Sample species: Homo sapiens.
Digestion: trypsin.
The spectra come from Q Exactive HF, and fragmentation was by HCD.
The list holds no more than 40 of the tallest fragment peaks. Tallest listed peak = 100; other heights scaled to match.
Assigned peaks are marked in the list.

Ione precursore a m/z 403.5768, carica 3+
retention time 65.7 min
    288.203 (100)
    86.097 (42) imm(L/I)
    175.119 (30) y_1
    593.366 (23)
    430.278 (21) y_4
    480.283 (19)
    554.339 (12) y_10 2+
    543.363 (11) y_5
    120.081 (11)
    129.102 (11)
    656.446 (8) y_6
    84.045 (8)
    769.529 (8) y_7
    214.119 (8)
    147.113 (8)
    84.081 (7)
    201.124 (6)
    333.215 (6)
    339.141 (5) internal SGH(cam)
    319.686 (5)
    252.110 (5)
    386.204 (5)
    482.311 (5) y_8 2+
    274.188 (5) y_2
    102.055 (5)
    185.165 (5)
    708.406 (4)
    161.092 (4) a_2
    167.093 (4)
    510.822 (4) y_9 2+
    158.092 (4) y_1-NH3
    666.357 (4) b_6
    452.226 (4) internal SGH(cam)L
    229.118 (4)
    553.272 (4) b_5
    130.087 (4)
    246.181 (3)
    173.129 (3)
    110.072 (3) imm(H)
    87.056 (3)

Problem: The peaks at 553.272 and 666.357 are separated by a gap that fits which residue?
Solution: The gap equals 113.085 and corresponds to leucine or isoleucine (L/I), which has a residue mass of 113.084.

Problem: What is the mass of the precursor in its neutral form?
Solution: Applying (m/z − 1.00728) × 3 yields 1207.709 Da.

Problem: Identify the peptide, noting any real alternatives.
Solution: TSGH(cam)LLLGVVR (confidence 90%)